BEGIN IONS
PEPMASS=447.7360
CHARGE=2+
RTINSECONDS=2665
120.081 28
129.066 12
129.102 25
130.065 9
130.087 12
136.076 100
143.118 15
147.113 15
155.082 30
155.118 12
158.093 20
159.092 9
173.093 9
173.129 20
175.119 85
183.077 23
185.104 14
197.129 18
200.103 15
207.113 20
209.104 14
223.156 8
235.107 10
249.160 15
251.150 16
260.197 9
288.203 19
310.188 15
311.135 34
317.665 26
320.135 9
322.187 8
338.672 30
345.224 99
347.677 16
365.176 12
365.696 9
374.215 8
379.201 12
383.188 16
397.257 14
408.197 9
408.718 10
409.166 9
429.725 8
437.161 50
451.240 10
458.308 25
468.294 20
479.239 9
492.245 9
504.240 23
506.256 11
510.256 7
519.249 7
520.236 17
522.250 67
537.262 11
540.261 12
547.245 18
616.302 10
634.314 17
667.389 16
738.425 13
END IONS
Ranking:
#1 SLPDLGLR plus an aluminium ion in place of three protons (+23.958 Da), site not determined: 90%
Peak labels: 158.093 = y(1)-NH3; 173.129 = a(2); 175.119 = y(1); 288.203 = y(2); 338.672 = y(6)-H2O 2+; 345.224 = y(3); 347.677 = y(6) 2+; 409.166 = a(4); 437.161 = b(4); 458.308 = y(4); 520.236 = internal-PD(al)LGL

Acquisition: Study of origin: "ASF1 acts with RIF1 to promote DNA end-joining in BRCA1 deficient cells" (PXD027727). In terms of species, the sample is from Homo sapiens. Recorded for this sample: strain: HEK293T; material: cells; genotype: overexpression of SFB-tagged ASF1A; treatment: bait: SFB-ASF1A; extract: tandem affinity purification. The protease used was trypsin. Spectra were acquired by HCD fragmentation; the instrument was Q Exactive HF.